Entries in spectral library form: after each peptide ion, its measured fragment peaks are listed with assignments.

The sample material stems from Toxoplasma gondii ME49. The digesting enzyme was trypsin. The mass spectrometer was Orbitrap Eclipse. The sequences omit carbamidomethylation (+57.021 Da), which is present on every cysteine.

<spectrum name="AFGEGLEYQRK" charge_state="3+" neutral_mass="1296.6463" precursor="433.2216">
<peak_list>
<peak productMz="101.071" I="7" annotation="Imm-Q"/>
<peak productMz="102.054" I="14" annotation="Imm-E"/>
<peak productMz="120.080" I="100" annotation="Imm-F"/>
<peak productMz="129.102" I="22" annotation="y1-H2O"/>
<peak productMz="130.086" I="9" annotation="y1-NH3"/>
<peak productMz="136.075" I="10" annotation="Imm-Y"/>
<peak productMz="143.117" I="13"/>
<peak productMz="147.112" I="13" annotation="y1"/>
<peak productMz="154.049" I="6"/>
<peak productMz="159.076" I="11" annotation="GE-CO internal"/>
<peak productMz="175.119" I="15"/>
<peak productMz="186.123" I="6"/>
<peak productMz="187.071" I="12" annotation="GE internal"/>
<peak productMz="191.118" I="32" annotation="a2"/>
<peak productMz="204.134" I="38"/>
<peak productMz="219.149" I="11"/>
<peak productMz="244.093" I="14" annotation="GEG internal"/>
<peak productMz="276.136" I="7" annotation="b3"/>
<peak productMz="288.203" I="9"/>
<peak productMz="317.219" I="19"/>
<peak productMz="329.183" I="7"/>
<peak productMz="417.247" I="6"/>
<peak productMz="431.273" I="9" annotation="y3"/>
<peak productMz="447.246" I="20" annotation="y7(2+)"/>
<peak productMz="464.288" I="17"/>
<peak productMz="466.241" I="7"/>
<peak productMz="506.229" I="8"/>
<peak productMz="530.329" I="7"/>
<peak productMz="540.279" I="26" annotation="y9(2+)"/>
<peak productMz="575.320" I="18"/>
<peak productMz="577.273" I="11" annotation="EYQR internal"/>
<peak productMz="592.342" I="8"/>
<peak productMz="594.337" I="27" annotation="y4"/>
<peak productMz="595.286" I="8"/>
<peak productMz="619.296" I="12"/>
<peak productMz="631.379" I="23"/>
<peak productMz="686.350" I="8"/>
<peak productMz="723.379" I="42" annotation="y5"/>
<peak productMz="765.392" I="6"/>
<peak productMz="893.486" I="26" annotation="y7"/>
</peak_list>
</spectrum>
Conf.: very high

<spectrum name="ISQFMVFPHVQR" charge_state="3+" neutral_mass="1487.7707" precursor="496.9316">
<peak_list>
<peak productMz="101.071" I="10" annotation="Imm-Q"/>
<peak productMz="105.065" I="6"/>
<peak productMz="110.071" I="9" annotation="Imm-H"/>
<peak productMz="120.081" I="34" annotation="Imm-F"/>
<peak productMz="129.102" I="11"/>
<peak productMz="130.086" I="6"/>
<peak productMz="136.075" I="7"/>
<peak productMz="147.113" I="15"/>
<peak productMz="173.128" I="14" annotation="a2"/>
<peak productMz="175.119" I="16" annotation="y1"/>
<peak productMz="181.061" I="7"/>
<peak productMz="181.520" I="25"/>
<peak productMz="201.123" I="10" annotation="b2"/>
<peak productMz="203.119" I="14"/>
<peak productMz="216.098" I="20" annotation="SQ internal"/>
<peak productMz="230.129" I="7"/>
<peak productMz="231.113" I="16"/>
<peak productMz="235.120" I="9" annotation="PH internal"/>
<peak productMz="251.122" I="15" annotation="FM-CO internal"/>
<peak productMz="270.155" I="13" annotation="y4(2+)"/>
<peak productMz="279.117" I="18" annotation="FM internal"/>
<peak productMz="294.182" I="7"/>
<peak productMz="303.179" I="7" annotation="y2"/>
<peak productMz="318.683" I="31" annotation="y5(2+)"/>
<peak productMz="363.166" I="14" annotation="SQF internal"/>
<peak productMz="378.181" I="6"/>
<peak productMz="392.217" I="16" annotation="y6(2+)"/>
<peak productMz="402.247" I="11" annotation="y3"/>
<peak productMz="424.223" I="12"/>
<peak productMz="476.247" I="26" annotation="b4"/>
<peak productMz="487.769" I="7"/>
<peak productMz="507.270" I="7" annotation="y8(2+)"/>
<peak productMz="539.307" I="12" annotation="y4"/>
<peak productMz="619.331" I="6" annotation="y5-NH3"/>
<peak productMz="636.359" I="100" annotation="y5"/>
<peak productMz="766.412" I="12"/>
<peak productMz="783.428" I="68" annotation="y6"/>
<peak productMz="882.497" I="46" annotation="y7"/>
<peak productMz="1013.540" I="35" annotation="y8"/>
<peak productMz="1160.606" I="24" annotation="y9"/>
</peak_list>
</spectrum>
Conf.: very high

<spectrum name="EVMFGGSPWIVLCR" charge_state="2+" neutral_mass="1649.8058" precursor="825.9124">
<peak_list>
<peak productMz="104.052" I="9" annotation="Imm-M"/>
<peak productMz="110.071" I="5"/>
<peak productMz="120.080" I="20" annotation="Imm-F"/>
<peak productMz="129.102" I="6"/>
<peak productMz="136.075" I="12"/>
<peak productMz="147.112" I="4"/>
<peak productMz="159.091" I="5" annotation="Imm-W"/>
<peak productMz="171.111" I="3"/>
<peak productMz="175.118" I="7" annotation="y1"/>
<peak productMz="181.523" I="10"/>
<peak productMz="183.113" I="4"/>
<peak productMz="201.123" I="28" annotation="a2"/>
<peak productMz="211.107" I="6" annotation="b2-H2O"/>
<peak productMz="215.137" I="3"/>
<peak productMz="229.118" I="34" annotation="b2"/>
<peak productMz="233.130" I="4"/>
<peak productMz="242.151" I="4"/>
<peak productMz="251.120" I="8"/>
<peak productMz="284.137" I="4" annotation="PW internal"/>
<peak productMz="311.103" I="3"/>
<peak productMz="335.150" I="5" annotation="y2"/>
<peak productMz="336.137" I="4" annotation="MFG internal"/>
<peak productMz="342.148" I="7" annotation="b3-H2O"/>
<peak productMz="360.158" I="11" annotation="b3"/>
<peak productMz="393.165" I="4"/>
<peak productMz="397.218" I="3"/>
<peak productMz="448.233" I="18" annotation="y3"/>
<peak productMz="472.264" I="9" annotation="y7(2+)"/>
<peak productMz="547.303" I="19" annotation="y4"/>
<peak productMz="646.342" I="7"/>
<peak productMz="660.383" I="11" annotation="y5"/>
<peak productMz="846.461" I="8" annotation="y6"/>
<peak productMz="943.517" I="76" annotation="y7"/>
<peak productMz="962.510" I="7"/>
<peak productMz="1030.550" I="18" annotation="y8"/>
<peak productMz="1087.568" I="32" annotation="y9"/>
<peak productMz="1126.579" I="6" annotation="y10-H2O"/>
<peak productMz="1144.592" I="100" annotation="y10"/>
<peak productMz="1291.660" I="54" annotation="y11"/>
<peak productMz="1422.700" I="21" annotation="y12"/>
</peak_list>
</spectrum>
Conf.: very high